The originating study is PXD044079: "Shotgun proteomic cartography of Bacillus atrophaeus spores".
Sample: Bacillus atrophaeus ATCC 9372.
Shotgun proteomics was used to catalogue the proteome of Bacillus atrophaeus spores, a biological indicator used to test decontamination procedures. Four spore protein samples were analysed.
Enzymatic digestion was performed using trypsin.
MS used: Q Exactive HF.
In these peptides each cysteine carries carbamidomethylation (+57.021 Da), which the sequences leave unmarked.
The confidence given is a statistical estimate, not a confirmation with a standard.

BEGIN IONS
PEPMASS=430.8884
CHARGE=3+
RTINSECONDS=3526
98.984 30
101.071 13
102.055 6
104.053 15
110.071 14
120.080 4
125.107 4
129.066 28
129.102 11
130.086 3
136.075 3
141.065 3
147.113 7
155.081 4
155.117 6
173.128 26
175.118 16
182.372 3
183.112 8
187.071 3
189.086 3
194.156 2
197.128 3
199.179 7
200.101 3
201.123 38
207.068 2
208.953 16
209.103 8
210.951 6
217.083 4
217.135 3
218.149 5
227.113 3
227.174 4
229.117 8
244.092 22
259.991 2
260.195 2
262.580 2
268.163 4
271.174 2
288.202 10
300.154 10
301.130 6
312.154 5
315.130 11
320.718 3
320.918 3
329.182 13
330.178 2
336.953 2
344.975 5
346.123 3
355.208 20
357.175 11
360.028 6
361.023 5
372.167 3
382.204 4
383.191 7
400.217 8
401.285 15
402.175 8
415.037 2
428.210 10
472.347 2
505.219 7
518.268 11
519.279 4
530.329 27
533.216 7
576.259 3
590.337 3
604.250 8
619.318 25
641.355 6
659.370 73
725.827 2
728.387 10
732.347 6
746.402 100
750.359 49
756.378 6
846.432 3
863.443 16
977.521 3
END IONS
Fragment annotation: 147.113 -> y1+, 218.149 -> y2+, 355.208 -> y3+, 518.268 -> y4+, 619.318 -> y5+, 750.359 -> y6+, 863.443 -> y7+, 129.066 -> b2+, 200.101 -> b3+, 315.130 -> b4+, 428.210 -> b5+, 129.102 -> y1-H2O+, 130.086 -> y1-NH3+, 201.123 -> y2-NH3+, 732.347 -> y6-H2O+, 101.071 -> a2+, 400.217 -> a5+, 244.092 -> internal GAD, 300.154 -> internal ADL, 357.175 -> internal GADL, 372.167 -> internal YHA, 402.175 -> internal TYH, 533.216 -> internal MTYH, 104.053 -> imm M, 110.071 -> imm H, 136.075 -> imm Y
Candidate: AGADLIMTYHAK
Chance of being right: 99%
Alternatives: n/a
Elemental formula: C57H91N15O17S; Precursor mass error: -0.3 ppm; Intensity explained: 40%; Cleavages seen: 10 of 11; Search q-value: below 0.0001; Taxon: Bacillus atrophaeus
Probable second peptide in the scan: LSEELLR/2 at m/z 430.25, with 175.118 -> y1+, 288.202 -> y2+, 401.285 -> y3+, 530.329 -> y4+, 659.370 -> y5+, 746.402 -> y6+